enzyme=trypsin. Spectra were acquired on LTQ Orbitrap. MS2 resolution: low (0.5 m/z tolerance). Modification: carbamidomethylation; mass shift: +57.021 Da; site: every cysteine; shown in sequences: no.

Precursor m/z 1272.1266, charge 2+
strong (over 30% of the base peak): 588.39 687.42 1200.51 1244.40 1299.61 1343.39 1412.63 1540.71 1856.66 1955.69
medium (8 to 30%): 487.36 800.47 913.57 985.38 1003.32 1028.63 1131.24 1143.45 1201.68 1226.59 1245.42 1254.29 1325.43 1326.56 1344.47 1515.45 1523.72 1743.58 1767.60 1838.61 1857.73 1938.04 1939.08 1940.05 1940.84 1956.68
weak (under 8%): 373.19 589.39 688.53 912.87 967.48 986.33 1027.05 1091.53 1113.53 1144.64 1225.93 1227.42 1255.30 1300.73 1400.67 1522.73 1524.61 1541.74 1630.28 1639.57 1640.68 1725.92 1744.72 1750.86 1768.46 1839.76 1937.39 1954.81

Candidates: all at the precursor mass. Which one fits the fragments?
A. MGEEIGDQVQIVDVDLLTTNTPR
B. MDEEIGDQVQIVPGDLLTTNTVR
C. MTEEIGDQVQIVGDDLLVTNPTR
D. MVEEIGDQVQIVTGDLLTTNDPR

MTEEIGDQVQIVGDDLLVTNPTR, candidate C. Series b and y, matched ions: 9 for A, 0 for B, 27 for C and 0 for D.

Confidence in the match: 0.99
Fragment ions:
- y_3, 373.19
- y_4, 487.36
- y_5, 588.39
- y_5+i, 589.39
- y_6, 687.42
- y_6+i, 688.53
- y_7, 800.47
- y_8, 913.57
- b_9-H2O, 985.38
- b_9, 1003.32
- y_19²⁺, 1027.05
- y_9, 1028.63
- y_20²⁺, 1091.53
- b_10-H2O, 1113.53
- b_10, 1131.24
- y_10, 1143.45
- y_10+i, 1144.64
- y_11, 1200.51
- y_11+i, 1201.68
- b_11-H2O, 1226.59
- b_11, 1244.40
- b_11+i, 1245.42
- y_12, 1299.61
- y_12+i, 1300.73
- b_12-H2O, 1325.43
- b_12, 1343.39
- b_12+i, 1344.47
- b_13, 1400.67
- y_13, 1412.63
- b_14, 1515.45
- y_14-H2O, 1522.73
- y_14-NH3, 1523.72
- y_14-NH3+i, 1524.61
- y_14, 1540.71
- y_14+i, 1541.74
- b_16, 1743.58
- b_16+i, 1744.72
- y_16-NH3, 1750.86
- y_16, 1767.60
- y_16+i, 1768.46
- b_17-H2O, 1838.61
- b_17, 1856.66
- b_17+i, 1857.73
- y_18, 1940.05
- b_18, 1955.69
- b_18+i, 1956.68